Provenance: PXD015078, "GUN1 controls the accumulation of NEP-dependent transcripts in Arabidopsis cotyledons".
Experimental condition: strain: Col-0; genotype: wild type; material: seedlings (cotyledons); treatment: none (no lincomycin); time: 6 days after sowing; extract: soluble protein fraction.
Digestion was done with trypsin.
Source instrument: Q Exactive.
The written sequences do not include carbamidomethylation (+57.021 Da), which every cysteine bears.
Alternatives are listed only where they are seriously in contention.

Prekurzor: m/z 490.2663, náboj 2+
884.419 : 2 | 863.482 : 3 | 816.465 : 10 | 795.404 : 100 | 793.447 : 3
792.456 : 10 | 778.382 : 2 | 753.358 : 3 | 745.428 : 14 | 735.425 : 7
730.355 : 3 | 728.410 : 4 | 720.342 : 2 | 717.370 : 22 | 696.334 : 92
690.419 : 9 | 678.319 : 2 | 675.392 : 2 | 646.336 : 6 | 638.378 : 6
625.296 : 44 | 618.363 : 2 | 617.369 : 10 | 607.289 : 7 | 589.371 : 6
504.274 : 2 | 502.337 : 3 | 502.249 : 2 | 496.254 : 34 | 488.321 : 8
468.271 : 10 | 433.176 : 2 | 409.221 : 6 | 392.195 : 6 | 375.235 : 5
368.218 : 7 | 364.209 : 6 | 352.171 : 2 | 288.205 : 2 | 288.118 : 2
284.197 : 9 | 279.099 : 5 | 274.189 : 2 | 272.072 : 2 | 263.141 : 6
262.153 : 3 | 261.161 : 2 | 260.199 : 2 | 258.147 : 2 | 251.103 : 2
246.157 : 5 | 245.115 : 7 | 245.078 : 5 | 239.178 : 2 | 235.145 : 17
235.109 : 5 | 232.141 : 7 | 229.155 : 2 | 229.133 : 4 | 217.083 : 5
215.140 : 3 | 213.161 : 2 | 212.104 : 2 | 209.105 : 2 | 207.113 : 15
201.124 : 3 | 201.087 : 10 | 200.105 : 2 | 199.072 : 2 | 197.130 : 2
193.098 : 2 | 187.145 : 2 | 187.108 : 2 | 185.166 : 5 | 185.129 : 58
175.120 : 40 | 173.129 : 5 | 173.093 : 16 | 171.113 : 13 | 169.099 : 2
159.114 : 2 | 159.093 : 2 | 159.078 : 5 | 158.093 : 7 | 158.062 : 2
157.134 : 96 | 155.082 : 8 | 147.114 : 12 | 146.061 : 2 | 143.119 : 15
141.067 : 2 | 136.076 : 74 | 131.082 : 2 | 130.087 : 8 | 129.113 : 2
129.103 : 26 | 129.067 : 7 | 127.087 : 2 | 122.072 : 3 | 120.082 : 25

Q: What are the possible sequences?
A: AIVAESYAR
Match probability: 99%

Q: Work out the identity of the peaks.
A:
ion	m/z
immonium R	129.113
immonium Y	136.076
internal VA-CO	143.119
a2	157.134
y1-NH3	158.093
internal VA	171.113
internal AE-CO	173.093
y1	175.120
b2	185.129
internal IV-CO	185.166
internal ES-H2O	199.072
internal AE	201.087
internal YA-CO	207.113
internal IV	213.161
internal ES	217.083
y2-NH3	229.133
internal YA	235.109
y2	246.157
internal SY	251.103
b3	284.197
internal AES	288.118
y3-NH3	392.195
y3	409.221
y4	496.254
y5-H2O	607.289
y5	625.296
y6-H2O	678.319
y6	696.334
y7-NH3	778.382
y7	795.404

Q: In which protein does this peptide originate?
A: 3-isopropylmalate dehydratase small subunit 2 (SSU2, Q9ZW84), residues 166 to 174 (shared; other genes: 1).

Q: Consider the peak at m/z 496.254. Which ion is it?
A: m/z 496.254 = y4; the last 4 residues (SYAR), charge 1+.

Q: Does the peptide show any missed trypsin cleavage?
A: No, none.